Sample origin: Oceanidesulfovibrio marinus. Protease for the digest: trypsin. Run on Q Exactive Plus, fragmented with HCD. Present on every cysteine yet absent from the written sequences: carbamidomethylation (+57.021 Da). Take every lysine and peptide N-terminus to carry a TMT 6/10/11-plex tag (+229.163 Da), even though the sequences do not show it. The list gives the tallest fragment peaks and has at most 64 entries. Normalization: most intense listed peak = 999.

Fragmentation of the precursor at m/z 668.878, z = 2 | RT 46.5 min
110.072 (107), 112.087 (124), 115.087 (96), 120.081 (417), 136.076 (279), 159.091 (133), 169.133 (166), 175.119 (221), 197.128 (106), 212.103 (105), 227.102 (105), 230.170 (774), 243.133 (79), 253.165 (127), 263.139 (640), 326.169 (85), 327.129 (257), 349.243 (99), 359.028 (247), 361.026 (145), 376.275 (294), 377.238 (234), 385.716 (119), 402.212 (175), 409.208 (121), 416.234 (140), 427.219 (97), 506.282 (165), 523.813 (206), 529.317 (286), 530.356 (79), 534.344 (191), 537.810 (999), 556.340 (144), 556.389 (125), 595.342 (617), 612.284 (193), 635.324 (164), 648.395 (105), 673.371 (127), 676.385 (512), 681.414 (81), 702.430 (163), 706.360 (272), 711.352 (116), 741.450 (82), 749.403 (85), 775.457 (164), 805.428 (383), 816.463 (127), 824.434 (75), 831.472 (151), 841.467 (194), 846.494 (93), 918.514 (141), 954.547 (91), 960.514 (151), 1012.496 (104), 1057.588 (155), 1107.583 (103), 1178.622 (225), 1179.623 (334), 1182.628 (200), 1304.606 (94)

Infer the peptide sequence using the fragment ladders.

At charge 2+, a precursor m/z of 668.878 gives a neutral mass of 1335.741 Da.

y series, C-terminal end first, starting from the mass of water plus a proton (19.018):
y2 263.139: +244.121 = maybe F + P, or L/I + M; order not shown
y(n) 702.430: +439.291 = residues left unassigned
y(n) 831.472: +129.042 = E
y(n) 960.514: +129.042 = E
Beyond the last y ion, up to the whole peptide (MH+): 376.23 = F with the terminal +229.16

We read the b series from the N-terminus, starting from a proton (1.007):
b1 377.238: +376.231 = F with the terminal +229.16
b2 506.282: +129.044 = E
b3 635.324: +129.042 = E
b4 706.360: +71.036 = A
b5 805.428: +99.068 = V
b6 918.514: +113.086 = L/I
MH+ minus water minus the last b ion: 400.22 = residues left unassigned

Across the two ladders, b 918.514 to the complement of y 263.139: 156.10 = R

From these steps alone: FEEAVLR<244.121>. I and L are not distinguished.

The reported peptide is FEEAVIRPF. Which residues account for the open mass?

Gap 244.121 -> PF (244.121)
Calculated mass 1335.739 Da; observed 1335.741 Da.

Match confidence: 99%
Ions assigned: 112.087 (imm. R-NH3), 120.081 (imm. F), 230.170 (tag ion), 263.139 (y2), 349.243 (a1), 377.238 (b1), 402.212 (y3-NH3), 506.282 (b2), 537.810 (b7(2+)), 635.324 (b3), 702.430 (y6), 706.360 (b4), 805.428 (b5), 831.472 (y7), 918.514 (b6), 960.514 (y8), 1057.588 (b7-NH3)